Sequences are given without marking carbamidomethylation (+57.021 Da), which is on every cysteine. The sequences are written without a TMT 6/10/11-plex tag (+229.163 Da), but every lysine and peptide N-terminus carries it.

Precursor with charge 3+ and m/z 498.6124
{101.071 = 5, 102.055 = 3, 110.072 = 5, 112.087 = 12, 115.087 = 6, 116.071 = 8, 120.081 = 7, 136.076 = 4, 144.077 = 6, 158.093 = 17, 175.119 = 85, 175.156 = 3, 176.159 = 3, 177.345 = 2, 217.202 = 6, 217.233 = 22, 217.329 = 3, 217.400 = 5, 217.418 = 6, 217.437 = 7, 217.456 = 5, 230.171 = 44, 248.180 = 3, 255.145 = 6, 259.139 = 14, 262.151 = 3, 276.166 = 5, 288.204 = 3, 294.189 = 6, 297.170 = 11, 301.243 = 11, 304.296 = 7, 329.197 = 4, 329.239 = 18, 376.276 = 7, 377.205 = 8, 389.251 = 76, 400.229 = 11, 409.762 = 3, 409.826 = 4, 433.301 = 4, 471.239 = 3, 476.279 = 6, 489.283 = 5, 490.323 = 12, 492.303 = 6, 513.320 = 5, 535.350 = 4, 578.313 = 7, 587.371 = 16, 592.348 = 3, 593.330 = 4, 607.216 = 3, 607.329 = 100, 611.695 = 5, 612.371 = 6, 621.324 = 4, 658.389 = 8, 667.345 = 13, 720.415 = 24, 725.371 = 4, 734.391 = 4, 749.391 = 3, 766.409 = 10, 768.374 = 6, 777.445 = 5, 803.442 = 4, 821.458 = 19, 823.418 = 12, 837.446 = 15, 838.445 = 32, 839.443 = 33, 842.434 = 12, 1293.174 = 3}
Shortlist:
1. M(+15.99)PFQASPGGK | 90%
Modifications: oxidation on M1
Formula: C61[13C]8H110N14[15N]2O18S
Calculated mass: 1492.8114 Da
Protein match: Methyl-CpG-binding protein 2 (Mecp2, Q00566)
Location: 224-233
Order taken from the database: P2-F3, A5-S6
What each peak is:
ion	m/z
Q immonium	101.071
F immonium	120.081
intact tag	230.171
y4^2+	294.189
y5-17^2+	329.197
y1	376.276
b1	377.205
y2	433.301
y3	490.323
y4	587.371
a3	593.330
b3	621.324
b4	749.391

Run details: This one is from Rattus norvegicus. Recorded for this sample: material: adenohypophysis; multiplexed conditions: negative control and GnRH (gonadorelin) treated. The proteins underwent trypsin digestion. Fragmentation: HCD; instrument: Q Exactive HF.